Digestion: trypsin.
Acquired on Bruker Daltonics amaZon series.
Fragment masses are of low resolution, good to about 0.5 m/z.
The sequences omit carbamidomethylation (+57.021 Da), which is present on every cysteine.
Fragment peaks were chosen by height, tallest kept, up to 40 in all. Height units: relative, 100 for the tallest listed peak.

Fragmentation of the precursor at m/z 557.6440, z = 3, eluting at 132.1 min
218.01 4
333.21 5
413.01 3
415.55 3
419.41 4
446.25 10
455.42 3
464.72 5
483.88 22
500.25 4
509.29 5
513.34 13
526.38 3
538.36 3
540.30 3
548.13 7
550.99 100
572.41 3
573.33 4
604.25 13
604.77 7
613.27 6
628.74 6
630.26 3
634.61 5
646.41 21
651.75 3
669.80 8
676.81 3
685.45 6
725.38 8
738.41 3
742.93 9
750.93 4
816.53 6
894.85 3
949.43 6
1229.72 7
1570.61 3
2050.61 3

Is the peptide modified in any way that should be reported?
No, there is none to report.

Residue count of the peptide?
It has 16 residues.

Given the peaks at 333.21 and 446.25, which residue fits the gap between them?
That is a gap of 113.04, so it matches leucine or isoleucine (L/I) (residue mass 113.08).

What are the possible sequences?
AVEILQNSGISILDAK, confident, 99%

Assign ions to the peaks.
218.01	y2
333.21	y3
446.25	y4
646.41	y6
816.53	y8
573.33	y11²⁺
630.26	y12²⁺
750.93	y14²⁺
526.38	b5
513.34	b10²⁺
613.27	b12²⁺
669.80	b13²⁺
500.25	y10-H2O²⁺
419.41	b8-H2O²⁺
604.25	b12-H2O²⁺

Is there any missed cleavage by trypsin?
There are none.

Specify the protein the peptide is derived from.
ACT domain-containing protein (dnm_025920, A0A975BJN9), residues 124 to 139.

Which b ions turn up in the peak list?
b5, b10, b12 and b13.